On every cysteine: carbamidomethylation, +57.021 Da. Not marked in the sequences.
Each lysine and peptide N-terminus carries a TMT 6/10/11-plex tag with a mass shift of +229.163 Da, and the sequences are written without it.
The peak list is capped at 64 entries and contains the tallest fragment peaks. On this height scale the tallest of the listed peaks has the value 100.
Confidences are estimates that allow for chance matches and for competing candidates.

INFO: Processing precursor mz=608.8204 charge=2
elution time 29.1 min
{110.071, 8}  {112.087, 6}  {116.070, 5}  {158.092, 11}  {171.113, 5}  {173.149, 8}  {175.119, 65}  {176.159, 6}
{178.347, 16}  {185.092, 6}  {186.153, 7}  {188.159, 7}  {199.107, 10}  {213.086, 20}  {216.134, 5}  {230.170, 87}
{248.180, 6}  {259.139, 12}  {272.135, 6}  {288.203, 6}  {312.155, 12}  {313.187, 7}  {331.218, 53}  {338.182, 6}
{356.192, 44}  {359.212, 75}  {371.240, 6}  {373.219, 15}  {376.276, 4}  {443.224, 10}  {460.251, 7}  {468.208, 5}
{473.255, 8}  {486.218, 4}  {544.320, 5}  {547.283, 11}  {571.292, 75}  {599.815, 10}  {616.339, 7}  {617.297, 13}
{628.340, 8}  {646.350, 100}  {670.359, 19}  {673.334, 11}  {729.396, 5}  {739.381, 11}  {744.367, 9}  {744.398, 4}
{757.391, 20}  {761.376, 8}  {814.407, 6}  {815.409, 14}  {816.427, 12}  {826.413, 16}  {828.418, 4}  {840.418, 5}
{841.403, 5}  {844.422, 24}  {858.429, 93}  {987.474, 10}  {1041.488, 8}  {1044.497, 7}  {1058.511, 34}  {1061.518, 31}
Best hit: EPDVSSPTR, probability 0.99
Molecular formula: C48[13C]4H86N13[15N]O19; Calculated mass: 1215.6298 Da; Intensity explained: 76%; Bond coverage: 7 of 8; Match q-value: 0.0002; Protein match: NADPH-dependent diflavin oxidoreductase 1 (NDOR1, Q9UHB4); Organism: Homo sapiens; Neutral mass: 1215.626 Da
Peaks accounted for:
y6 646.35
y8 858.43
intact tag 230.17
b3 571.29
b1 359.21
y1 175.12
a1 331.22
y3-17 356.19
b6 844.42
b5 757.39
PD internal 213.09
b4 670.36
b6-18 826.41
y3 373.22
a6 816.43
PDV internal 312.16
y2-17 259.14
b5-18 739.38
y1-17 158.09
y5 547.28
parent-18^2 599.82
y4-17 443.22
PT internal 199.11
y7 761.38
y6-18 628.34
y4 460.25
SP internal 185.09
R-17 immonium 112.09
y8-18 840.42
PT-28 internal 171.11
a5 729.40
y8-17 841.40
PDVSS internal 486.22
Another precursor seems to contribute: AEGDAAALNR/2 at m/z 608.83, with y5 544.32, b5 673.33, b6 744.37, b7 815.41

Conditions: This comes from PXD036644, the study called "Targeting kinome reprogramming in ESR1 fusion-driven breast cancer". The study covers Homo sapiens and Mus musculus. The sample: material: patient-derived xenograft tumor; clinical group: ER-positive breast cancer; fraction: 05. The digesting enzyme was trypsin. The fragmentation method was HCD, and the measurements were made on LTQ Orbitrap.